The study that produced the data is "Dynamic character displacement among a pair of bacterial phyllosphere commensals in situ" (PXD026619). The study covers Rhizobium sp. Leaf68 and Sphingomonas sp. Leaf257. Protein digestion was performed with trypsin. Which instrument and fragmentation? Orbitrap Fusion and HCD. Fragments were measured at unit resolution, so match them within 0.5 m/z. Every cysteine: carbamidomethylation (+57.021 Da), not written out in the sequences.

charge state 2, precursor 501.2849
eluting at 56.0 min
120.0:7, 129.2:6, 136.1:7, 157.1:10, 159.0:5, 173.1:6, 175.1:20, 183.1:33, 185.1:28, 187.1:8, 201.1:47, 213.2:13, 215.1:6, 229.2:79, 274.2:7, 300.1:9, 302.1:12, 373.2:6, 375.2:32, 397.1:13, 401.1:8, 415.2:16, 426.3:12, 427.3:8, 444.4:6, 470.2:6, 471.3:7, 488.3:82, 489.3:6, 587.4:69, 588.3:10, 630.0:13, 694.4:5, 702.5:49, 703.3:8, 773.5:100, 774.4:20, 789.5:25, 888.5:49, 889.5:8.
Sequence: LDADVLTVR
Match confidence: 0.99
Lower-ranked matches: n/a
Modified residues: none | Monoisotopic mass: 1000.5553 Da | Mass error: -0.1 ppm | Backbone bonds with an ion: 8 of 8 | Residues whose order the peaks leave open: none
Fragment matches:
mz,ion
773.5,y7
488.3,y4
229.2,b2
587.4,y5
888.5,y8
702.5,y6
201.1,a2
375.2,y3
774.4,y7 isotope
175.1,y1
415.2,b4
397.1,b4-H2O
157.1,y1-H2O
588.3,y5 isotope
300.1,b3
703.3,y6 isotope
889.5,y8 isotope
274.2,y2
471.3,y4-NH3
489.3,y4 isotope
470.2,y4-H2O